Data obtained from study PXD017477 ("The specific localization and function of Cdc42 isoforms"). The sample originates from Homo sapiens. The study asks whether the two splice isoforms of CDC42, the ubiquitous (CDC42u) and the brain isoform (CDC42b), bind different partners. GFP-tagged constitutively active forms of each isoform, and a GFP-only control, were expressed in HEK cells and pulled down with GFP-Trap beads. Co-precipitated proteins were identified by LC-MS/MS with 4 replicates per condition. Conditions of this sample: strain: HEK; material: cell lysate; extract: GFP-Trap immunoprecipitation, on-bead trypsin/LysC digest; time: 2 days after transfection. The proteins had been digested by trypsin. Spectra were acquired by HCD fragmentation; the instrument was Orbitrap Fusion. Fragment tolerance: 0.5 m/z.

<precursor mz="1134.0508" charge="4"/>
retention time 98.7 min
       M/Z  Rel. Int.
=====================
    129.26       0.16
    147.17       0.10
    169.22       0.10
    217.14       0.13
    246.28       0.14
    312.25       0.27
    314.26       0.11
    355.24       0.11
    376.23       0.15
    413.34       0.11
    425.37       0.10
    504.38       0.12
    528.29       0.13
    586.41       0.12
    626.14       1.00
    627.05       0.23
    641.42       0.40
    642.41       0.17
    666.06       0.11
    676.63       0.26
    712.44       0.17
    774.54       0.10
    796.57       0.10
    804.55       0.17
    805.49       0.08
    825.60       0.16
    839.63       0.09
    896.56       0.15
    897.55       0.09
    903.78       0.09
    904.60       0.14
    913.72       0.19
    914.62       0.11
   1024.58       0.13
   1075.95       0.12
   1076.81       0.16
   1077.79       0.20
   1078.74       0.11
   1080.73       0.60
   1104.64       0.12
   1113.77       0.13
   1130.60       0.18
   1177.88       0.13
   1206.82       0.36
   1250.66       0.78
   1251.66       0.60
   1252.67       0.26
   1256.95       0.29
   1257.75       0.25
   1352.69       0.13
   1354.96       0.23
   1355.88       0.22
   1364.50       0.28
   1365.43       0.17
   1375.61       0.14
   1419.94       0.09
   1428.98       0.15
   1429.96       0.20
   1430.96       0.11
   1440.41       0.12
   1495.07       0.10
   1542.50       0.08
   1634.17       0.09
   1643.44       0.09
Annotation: 626.14: y11^2 | 1250.66: y11 | 1251.66: y11 iso1 | 641.42: y5 or b6 | 1256.95: y23^2 | 1364.50: y25^2 | 676.63: y12^2 | 1354.96: b24^2 | 1077.79: y19^2 | 913.72: y16^2 | 804.55: b7 | 712.44: y6 | 825.60: y7 | 129.26: y1-18 | 1428.98: y26^2 | 896.56: y8 | 246.28: y2 | 217.14: b2 | 1024.58: y9 | 1177.88: y21^2 | 528.29: b5 | 504.38: y4 | 413.34: b4 or y7^2 | 314.26: b3 | 147.17: y1 | 839.63: b14^2 | 897.55: y8 iso1 | 1419.94: y26-18^2 | 805.49: b7 iso1 | 1542.50: b27^2
Peptide: TDPVDIYKSWVNQMESQTGEASKLPYDVTPEQALAHEEVK, almost certain, 99%
Mods: none | Molecular formula: C199H306N50O69S | Calculated monoisotopic mass: 4532.1693 Da | Precursor mass error: +1.0 ppm | Intensity explained: 55% | Bonds covered: 20 of 39 | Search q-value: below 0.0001 | Protein: Ras GTPase-activating-like protein IQGAP1 (IQGAP1, P46940)